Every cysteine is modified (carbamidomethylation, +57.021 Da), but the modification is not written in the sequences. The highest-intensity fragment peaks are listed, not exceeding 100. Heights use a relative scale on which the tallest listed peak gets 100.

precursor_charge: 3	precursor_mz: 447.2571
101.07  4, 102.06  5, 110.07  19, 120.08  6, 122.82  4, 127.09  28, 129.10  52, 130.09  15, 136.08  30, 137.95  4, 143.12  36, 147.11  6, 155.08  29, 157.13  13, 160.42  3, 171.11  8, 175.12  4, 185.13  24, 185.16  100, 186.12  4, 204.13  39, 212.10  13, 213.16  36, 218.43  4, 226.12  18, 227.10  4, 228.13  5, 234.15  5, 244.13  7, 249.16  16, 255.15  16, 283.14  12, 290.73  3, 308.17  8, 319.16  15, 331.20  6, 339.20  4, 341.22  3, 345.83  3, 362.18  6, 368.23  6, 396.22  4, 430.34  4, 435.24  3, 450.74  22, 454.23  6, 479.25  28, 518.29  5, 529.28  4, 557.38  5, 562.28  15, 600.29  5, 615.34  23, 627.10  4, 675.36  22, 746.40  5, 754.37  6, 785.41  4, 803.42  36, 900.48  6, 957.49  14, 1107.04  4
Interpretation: VLAVGPGALDKDGK - 99%
PTMs: none
Formula: C59H102N16O19
Mass error: -0.9 ppm
Intensity explained: 73%
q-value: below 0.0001
Neutral mass: 1338.749 Da
Residues whose order the peaks leave open: V1-L2, A3-V4, D10-K11
Matched peaks:
internal GP-CO	127.09
y1-H2O	129.10
y1-NH3	130.09
internal AV-CO	143.12
y1	147.11
internal GP	155.08
internal LA-CO	157.13
internal AV	171.11
internal LA	185.13
a2	185.16
y2-H2O	186.12
y2	204.13
internal GPG	212.10
b2	213.16
internal PGA	226.12
internal AVG	228.13
internal DK	244.13
internal GPGA	283.14
y3	319.16
internal PGAL	339.20
y9²⁺	450.74
internal PGALD	454.23
y10²⁺	479.25
y5	562.28
y6	675.36
y7	746.40
y8-H2O	785.41
y8	803.42
y9	900.48
y10	957.49

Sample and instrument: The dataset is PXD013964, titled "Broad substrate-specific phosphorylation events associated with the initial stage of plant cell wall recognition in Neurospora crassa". Sample source (organism): Neurospora crassa. The sample: strain: FGSC 2489; genotype: wild type; medium: Vogel's salts, pre-grown on 2% sucrose; treatment: D-galacturonic acid + L-rhamnose; dose: 1 mM each; time: 2 minute. Enzymatic digestion was performed using trypsin. MS used: Q Exactive.